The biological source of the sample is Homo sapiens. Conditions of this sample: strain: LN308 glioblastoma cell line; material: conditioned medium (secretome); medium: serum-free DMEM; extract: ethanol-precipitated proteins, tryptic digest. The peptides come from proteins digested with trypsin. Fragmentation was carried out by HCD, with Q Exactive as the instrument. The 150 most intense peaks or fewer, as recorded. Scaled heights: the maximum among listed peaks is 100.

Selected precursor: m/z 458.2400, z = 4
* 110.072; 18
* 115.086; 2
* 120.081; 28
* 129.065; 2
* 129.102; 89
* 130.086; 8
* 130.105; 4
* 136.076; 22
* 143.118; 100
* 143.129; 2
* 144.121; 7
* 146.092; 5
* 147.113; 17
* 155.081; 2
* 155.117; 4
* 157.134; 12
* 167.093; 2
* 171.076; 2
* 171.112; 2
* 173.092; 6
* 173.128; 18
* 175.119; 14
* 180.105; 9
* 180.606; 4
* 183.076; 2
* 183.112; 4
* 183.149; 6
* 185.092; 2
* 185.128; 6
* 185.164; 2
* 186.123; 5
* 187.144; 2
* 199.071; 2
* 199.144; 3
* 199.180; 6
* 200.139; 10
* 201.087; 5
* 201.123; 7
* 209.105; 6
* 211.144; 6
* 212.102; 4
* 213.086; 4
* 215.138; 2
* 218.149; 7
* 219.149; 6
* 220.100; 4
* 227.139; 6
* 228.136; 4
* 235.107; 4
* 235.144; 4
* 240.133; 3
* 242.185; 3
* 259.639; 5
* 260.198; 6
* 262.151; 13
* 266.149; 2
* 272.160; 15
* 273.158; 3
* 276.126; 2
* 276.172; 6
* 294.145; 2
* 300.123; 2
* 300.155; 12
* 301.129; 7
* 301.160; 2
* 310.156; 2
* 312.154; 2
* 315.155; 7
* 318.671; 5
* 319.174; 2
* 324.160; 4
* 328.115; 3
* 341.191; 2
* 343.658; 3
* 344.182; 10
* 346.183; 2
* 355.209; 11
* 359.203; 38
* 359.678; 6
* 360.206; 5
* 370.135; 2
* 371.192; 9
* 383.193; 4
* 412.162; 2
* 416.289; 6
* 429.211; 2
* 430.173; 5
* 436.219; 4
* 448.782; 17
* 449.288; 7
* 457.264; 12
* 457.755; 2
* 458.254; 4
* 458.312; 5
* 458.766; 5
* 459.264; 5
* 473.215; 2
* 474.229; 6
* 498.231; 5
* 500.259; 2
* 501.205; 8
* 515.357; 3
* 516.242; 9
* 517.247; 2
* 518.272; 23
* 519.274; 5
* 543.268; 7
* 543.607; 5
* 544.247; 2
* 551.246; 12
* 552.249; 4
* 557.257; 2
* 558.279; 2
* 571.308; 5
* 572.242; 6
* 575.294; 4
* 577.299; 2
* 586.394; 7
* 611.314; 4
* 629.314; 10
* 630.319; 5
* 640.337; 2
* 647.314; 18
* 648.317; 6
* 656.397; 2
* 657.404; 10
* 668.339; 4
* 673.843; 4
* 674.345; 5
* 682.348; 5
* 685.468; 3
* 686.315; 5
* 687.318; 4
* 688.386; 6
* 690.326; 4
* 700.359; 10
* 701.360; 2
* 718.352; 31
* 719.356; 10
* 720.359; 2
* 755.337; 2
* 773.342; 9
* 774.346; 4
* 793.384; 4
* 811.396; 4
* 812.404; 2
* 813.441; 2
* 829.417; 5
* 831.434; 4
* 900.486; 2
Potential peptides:
1. (+57.02)-LEALKEGGGSLAEYHAK - 0.70
Measured neutral mass: 1828.931 Da
Labelled peaks: 147.113 y1 +K, 218.149 y2 +A, 355.209 y3 +H, 518.272 y4 +Y, 259.639 y4++, 647.314 y5 +E, 324.160 y5++, 718.352 y6 +A, 359.678 y6++, 831.434 y7 +L, 673.843 y13++, 171.112 b1 +(+57.02)-L, 300.155 b2 +E, 371.192 b3 +A, 500.259 b10++, 129.102 y1-H2O, 130.086 y1-NH3, 200.139 y2-H2O, 201.123 y2-NH3, 315.155 y5-H2O++, 143.118 a1, 272.160 a2, 412.162 internal-EYH-H2O, 430.173 internal-EYH, 501.205 internal-AEYH, 110.072 H immonium, 136.076 Y immonium, 130.105 y1-H2O isotope, 144.121 a1 isotope, 301.160 b2 isotope, 519.274 y4 isotope, 648.317 y5 isotope, 674.345 y13++ isotope, 719.356 y6 isotope, 720.359 y6 2nd isotope